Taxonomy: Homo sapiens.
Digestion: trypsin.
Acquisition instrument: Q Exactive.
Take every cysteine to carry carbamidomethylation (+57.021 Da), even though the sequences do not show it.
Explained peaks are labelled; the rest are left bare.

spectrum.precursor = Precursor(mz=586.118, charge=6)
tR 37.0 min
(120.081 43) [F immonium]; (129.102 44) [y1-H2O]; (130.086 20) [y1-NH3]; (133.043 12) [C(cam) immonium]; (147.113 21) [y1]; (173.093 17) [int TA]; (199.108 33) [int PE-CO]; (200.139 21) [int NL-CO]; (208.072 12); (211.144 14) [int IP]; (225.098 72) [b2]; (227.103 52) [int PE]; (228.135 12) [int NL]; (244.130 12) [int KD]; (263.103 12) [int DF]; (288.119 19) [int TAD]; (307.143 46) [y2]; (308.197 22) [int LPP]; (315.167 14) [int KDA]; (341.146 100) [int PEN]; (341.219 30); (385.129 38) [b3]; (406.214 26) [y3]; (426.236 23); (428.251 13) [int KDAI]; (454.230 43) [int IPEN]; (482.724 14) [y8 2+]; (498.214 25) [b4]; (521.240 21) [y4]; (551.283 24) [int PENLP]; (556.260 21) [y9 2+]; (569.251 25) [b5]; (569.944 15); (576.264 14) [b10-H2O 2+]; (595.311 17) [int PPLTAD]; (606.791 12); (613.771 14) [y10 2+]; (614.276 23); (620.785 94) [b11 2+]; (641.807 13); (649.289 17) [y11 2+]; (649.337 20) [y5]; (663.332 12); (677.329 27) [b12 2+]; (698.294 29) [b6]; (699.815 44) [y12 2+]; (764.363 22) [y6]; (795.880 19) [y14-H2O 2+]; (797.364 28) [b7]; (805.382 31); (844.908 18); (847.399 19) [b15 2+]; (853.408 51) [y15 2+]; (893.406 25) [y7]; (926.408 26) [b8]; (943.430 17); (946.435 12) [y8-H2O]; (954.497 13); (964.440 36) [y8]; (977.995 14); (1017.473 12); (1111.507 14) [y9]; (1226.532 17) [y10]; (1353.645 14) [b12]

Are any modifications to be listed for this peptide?
No modification to report.

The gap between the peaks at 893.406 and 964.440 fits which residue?
The spacing of 71.034 matches alanine (A), whose residue mass is 71.037.

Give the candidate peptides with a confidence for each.
SHCIAEVEKDAIPENLPPLTADFAEDKDVCK
Est. probability: 99%
Not ruled out: none close

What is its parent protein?
Albumin (ALB, P02769, Bos taurus), residues 310 to 340.